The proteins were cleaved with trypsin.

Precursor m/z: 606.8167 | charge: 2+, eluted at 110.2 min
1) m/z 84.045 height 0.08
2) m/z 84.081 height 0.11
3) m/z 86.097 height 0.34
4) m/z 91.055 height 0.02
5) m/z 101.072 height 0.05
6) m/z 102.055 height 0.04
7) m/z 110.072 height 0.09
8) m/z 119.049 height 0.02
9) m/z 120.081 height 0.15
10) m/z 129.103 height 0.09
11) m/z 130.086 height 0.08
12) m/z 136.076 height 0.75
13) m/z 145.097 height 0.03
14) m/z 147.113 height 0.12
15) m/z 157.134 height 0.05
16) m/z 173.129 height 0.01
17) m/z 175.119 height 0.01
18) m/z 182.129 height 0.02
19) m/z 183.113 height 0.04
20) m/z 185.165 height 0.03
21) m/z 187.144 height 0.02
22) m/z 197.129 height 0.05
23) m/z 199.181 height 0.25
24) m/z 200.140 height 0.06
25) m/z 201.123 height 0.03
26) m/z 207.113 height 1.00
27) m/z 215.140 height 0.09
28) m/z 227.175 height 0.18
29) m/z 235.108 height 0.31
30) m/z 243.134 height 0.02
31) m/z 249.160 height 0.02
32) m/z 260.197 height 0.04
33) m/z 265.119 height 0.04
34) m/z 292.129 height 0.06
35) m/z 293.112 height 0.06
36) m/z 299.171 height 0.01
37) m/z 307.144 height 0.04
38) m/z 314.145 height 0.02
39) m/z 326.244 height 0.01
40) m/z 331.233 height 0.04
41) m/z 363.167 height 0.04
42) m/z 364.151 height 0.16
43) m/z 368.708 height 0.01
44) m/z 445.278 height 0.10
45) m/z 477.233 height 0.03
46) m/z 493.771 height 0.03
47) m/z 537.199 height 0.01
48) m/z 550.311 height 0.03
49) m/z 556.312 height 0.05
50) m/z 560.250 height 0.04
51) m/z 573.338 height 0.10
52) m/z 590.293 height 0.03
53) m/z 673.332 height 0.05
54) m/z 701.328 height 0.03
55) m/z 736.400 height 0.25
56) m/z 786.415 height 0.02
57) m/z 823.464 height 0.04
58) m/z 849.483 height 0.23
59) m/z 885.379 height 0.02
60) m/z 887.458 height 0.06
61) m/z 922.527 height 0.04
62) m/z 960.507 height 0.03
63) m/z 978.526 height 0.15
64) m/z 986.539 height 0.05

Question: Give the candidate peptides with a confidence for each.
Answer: AYELYQNALK (prob. 99%)

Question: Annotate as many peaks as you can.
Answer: y1 at 147.113; y2 at 260.197; y3 at 331.233; y4 at 445.278; y5 at 573.338; y6 at 736.400; y6^2+ at 368.708; y7 at 849.483; y8 at 978.526; b2 at 235.108; b3 at 364.151; b4 at 477.233; y1-18 at 129.103; y1-17 at 130.086; y5-17 at 556.312; y8-18 at 960.507; a2 at 207.113; int. EL-28 at 215.140; int. EL at 243.134; int. YE-28 at 265.119; int. YQ at 292.129; int. YE at 293.112; int. NAL at 299.171; int. QNA at 314.145; imm. E-18 at 84.045; imm. K-17 at 84.081; imm. L/I at 86.097; imm. Q at 101.072; imm. E at 102.055; imm. Y at 136.076